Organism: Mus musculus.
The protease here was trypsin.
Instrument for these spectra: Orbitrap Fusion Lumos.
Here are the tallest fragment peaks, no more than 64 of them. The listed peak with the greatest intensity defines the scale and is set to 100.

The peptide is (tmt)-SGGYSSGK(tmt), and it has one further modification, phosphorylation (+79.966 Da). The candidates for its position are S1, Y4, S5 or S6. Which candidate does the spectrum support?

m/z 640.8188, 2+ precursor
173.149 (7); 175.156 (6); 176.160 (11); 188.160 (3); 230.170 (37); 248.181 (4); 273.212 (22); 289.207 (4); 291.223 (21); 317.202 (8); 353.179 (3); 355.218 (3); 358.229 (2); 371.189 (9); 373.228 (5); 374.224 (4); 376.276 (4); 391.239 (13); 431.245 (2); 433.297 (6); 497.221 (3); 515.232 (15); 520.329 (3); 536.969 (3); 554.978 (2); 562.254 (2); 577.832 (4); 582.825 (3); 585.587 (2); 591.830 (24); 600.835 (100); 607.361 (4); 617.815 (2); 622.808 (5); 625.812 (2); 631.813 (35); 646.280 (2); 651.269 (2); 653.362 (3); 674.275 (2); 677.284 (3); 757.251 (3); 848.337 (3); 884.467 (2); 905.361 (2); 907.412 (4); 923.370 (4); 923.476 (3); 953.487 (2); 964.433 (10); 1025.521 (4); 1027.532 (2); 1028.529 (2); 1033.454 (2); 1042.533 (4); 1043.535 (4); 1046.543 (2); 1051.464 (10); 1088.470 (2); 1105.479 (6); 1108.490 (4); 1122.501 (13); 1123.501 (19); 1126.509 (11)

The signal assigned to y4 at 607.361 and b4 at 674.275 is compatible with Y4 and not with S5. y3 at 520.329, y4 at 607.361 and b4 at 674.275: consistent with Y4, not with S6. Localization to Y4 is in line with b1 at 317.202, b2 at 374.224 and y7 at 964.433; localization to S1 is not. The location is Y4: (tmt)-SGGY(ph)SSGK(tmt).

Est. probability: 0.99
Matched peaks:
m/z 376.276: y1 +K(tmt)
m/z 433.297: y2 +G
m/z 520.329: y3 +S
m/z 607.361: y4 +S
m/z 907.412: y6 +GY(ph)
m/z 964.433: y7 +G
m/z 317.202: b1 +(tmt)-S
m/z 374.224: b2 +G
m/z 431.245: b3 +G
m/z 674.275: b4 +Y(ph)
m/z 848.337: b6 +SS
m/z 905.361: b7 +G
m/z 289.207: a1
m/z 646.280: a4
m/z 591.830: precursor-98^2
m/z 631.813: precursor-18^2
m/z 230.170: intact tag